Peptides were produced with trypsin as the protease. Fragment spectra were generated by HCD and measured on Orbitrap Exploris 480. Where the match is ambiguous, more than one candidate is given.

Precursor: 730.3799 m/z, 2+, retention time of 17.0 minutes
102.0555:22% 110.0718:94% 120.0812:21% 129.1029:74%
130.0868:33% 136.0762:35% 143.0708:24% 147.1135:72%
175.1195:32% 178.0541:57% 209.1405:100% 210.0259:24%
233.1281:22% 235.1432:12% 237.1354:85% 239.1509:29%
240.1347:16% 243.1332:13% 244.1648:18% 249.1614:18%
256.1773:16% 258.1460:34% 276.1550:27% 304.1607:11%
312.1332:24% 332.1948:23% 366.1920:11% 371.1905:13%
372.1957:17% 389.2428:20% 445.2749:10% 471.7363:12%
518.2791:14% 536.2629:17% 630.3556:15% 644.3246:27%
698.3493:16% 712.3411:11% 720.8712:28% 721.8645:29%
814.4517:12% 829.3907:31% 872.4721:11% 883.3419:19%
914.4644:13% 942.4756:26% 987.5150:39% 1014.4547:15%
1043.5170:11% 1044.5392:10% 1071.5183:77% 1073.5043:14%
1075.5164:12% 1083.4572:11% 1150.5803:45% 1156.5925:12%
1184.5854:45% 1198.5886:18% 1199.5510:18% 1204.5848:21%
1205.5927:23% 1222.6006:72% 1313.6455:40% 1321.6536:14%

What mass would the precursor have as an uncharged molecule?
It comes to 1458.745 Da, via (m/z − 1.00728) × 2.

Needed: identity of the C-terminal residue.
The residue is lysine (K).

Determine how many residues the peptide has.
Residues: 12.

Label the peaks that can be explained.
y(1) +K = 147.1135; y(2) +E = 276.1550; y(3) +L = 389.2428; y(4) +E = 518.2791; y(10) = 1204.5848; b(2) +VR = 256.1773; b(6) = 698.3493; b(7) +M = 829.3907; b(8) +I = 942.4756; b(8)^2+ = 471.7363; b(9) +E = 1071.5183; b(9)^2+ = 536.2629; b(11) +LE = 1313.6455; y(1)-18 = 129.1029; y(1)-17 = 130.0868; y(2)-18 = 258.1460; b(2)-17 = 239.1509; a(9) = 1043.5170; precursor-17^2+ = 721.8645; E immonium = 102.0555; y(10) iso1 = 1205.5927

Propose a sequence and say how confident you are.
VRPSEEMIELEK
Match confidence: very strong